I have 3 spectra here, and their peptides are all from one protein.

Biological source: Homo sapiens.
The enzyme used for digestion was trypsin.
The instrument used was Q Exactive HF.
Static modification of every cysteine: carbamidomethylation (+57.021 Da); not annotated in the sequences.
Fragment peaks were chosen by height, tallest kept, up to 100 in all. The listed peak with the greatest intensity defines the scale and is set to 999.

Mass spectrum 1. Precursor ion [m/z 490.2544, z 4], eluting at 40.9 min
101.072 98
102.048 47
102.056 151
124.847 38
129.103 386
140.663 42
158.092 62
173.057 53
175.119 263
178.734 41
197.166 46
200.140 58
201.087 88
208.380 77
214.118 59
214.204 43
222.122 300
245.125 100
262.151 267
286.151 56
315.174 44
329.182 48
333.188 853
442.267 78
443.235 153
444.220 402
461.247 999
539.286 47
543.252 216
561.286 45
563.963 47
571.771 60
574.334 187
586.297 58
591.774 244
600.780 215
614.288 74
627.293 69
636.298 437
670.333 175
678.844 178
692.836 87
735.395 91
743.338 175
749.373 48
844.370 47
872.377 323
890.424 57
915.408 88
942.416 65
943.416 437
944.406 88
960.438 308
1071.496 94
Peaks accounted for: 175.119 -> y_1, 262.151 -> y_2, 333.188 -> y_3, 461.247 -> y_4, 574.334 -> y_5, 286.151 -> b_2, 543.252 -> b_4, 614.288 -> b_5, 743.338 -> b_6, 872.377 -> b_7, 943.416 -> b_8, 1071.496 -> b_9, 600.780 -> b_10 2+, 636.298 -> b_11 2+, 692.836 -> b_12 2+, 749.373 -> b_13 2+, 158.092 -> y_1-NH3, 245.125 -> y_2-NH3, 315.174 -> y_3-H2O, 443.235 -> y_4-H2O, 444.220 -> y_4-NH3, 222.122 -> y_4-H2O 2+, 591.774 -> b_10-H2O 2+, 627.293 -> b_11-H2O 2+, 102.056 -> a_1, 586.297 -> a_5, 200.140 -> internal AK, 201.087 -> internal EA, 329.182 -> internal EAK, 442.267 -> internal KEAL, 101.072 -> Q immonium
Sequence: ERQEAEEAKEALLQASR (0.99)

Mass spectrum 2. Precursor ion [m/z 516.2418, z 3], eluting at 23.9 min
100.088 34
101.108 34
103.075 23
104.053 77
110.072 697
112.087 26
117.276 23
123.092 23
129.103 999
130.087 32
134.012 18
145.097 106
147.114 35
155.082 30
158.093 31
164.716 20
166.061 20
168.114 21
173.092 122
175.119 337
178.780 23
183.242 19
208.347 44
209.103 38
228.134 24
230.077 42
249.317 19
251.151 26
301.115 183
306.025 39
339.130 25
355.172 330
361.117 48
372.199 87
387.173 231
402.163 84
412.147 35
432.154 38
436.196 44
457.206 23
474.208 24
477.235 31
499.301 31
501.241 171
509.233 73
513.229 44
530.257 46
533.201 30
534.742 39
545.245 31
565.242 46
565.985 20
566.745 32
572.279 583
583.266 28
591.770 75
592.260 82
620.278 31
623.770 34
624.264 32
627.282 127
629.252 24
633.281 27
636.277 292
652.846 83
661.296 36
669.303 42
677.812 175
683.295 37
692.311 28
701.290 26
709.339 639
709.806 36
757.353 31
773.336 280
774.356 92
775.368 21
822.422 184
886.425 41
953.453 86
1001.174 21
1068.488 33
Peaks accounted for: 175.119 -> y_1, 436.196 -> y_3, 565.242 -> y_4, 636.277 -> y_5, 773.336 -> y_6, 387.173 -> y_6 2+, 886.425 -> y_7, 509.233 -> y_8 2+, 566.745 -> y_9 2+, 623.770 -> y_10 2+, 709.806 -> y_12 2+, 530.257 -> b_5, 661.296 -> b_6, 158.093 -> y_1-NH3, 372.199 -> y_3-CH4SO, 501.241 -> y_4-CH4SO, 572.279 -> y_5-CH4SO, 709.339 -> y_6-CH4SO, 355.172 -> y_6-CH4SO 2+, 822.422 -> y_7-CH4SO, 477.235 -> y_8-CH4SO 2+, 1068.488 -> y_9-CH4SO, 591.770 -> y_10-CH4SO 2+, 677.812 -> y_12-CH4SO 2+, 701.290 -> y_12-NH3 2+, 513.229 -> b_5-NH3, 757.353 -> b_7-NH3, 101.108 -> a_1, 301.115 -> internal AND, 361.117 -> internal NDM, 402.163 -> internal TAND, 432.154 -> internal ANDM, 104.053 -> M immonium, 110.072 -> H immonium, 112.087 -> R-NH3 immonium
Sequence: KTANDMIHAENM[+15.9949]R (0.99)

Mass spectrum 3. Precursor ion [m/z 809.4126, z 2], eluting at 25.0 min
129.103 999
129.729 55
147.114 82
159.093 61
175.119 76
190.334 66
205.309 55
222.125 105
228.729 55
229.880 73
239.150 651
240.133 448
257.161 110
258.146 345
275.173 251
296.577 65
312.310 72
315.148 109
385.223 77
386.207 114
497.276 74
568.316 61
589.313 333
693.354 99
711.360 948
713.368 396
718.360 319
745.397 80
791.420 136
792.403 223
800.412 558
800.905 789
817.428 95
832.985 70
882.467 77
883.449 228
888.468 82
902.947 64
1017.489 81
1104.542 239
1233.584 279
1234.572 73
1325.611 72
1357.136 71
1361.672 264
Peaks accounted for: 147.114 -> y_1, 275.173 -> y_2, 589.313 -> y_4, 718.360 -> y_5, 817.428 -> y_6, 888.468 -> y_7, 1017.489 -> y_8, 1104.542 -> y_9, 1233.584 -> y_10, 1361.672 -> y_11, 745.397 -> y_12 2+, 257.161 -> b_2, 129.103 -> y_1-H2O, 258.146 -> y_2-NH3, 385.223 -> y_3-H2O, 386.207 -> y_3-NH3, 239.150 -> b_2-H2O, 240.133 -> b_2-NH3, 497.276 -> b_4-NH3, 882.467 -> b_8-H2O, 883.449 -> b_8-NH3, 800.412 -> parent-H2O 2+, 800.905 -> parent-NH3 2+, 315.148 -> internal WQ, 159.093 -> W immonium
Sequence: QKKESEAVEWQQK (0.99)

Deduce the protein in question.
Moesin (MSN, P26038).

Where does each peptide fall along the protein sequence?
ERQEAEEAKEALLQASR (392-408), QKKESEAVEWQQK (436-448), KTANDMIHAENMR (538-550).

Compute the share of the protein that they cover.
They account for 43 of the protein's 577 residues (7%).